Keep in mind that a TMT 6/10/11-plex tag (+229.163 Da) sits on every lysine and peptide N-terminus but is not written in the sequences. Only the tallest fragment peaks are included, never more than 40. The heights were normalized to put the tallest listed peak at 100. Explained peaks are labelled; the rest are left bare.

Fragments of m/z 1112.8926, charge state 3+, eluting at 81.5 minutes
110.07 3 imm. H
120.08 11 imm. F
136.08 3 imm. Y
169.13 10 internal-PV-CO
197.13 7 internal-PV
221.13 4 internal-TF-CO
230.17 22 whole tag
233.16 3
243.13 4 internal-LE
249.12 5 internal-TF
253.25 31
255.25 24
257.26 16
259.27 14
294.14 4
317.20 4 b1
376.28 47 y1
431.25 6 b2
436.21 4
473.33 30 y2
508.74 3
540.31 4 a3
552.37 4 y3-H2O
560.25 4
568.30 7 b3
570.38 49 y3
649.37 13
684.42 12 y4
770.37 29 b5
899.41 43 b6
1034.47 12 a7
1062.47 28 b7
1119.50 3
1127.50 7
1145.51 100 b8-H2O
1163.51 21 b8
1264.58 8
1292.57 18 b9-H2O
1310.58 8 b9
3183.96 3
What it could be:
- SNHSDEYTFLELNPVQWTFDNPPK (confident, 99%)
Mods: only the fixed ones
Molecular formula: C147[13C]8H224N34[15N]2O46
Theoretical neutral mass: 3335.6505 Da
Mass error: +1.7 ppm
Matched intensity: 78%
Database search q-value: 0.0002
Observed mass: 3335.656 Da
Stretches of unproven order: S4-D5, L10-D20

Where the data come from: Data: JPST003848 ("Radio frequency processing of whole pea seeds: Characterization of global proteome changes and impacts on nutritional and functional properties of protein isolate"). The sample analysed here came from Lathyrus oleraceus subsp. oleraceus. Experimental condition: material: seed protein isolate. The peptides come from proteins digested with trypsin. The peptides were measured on Q Exactive.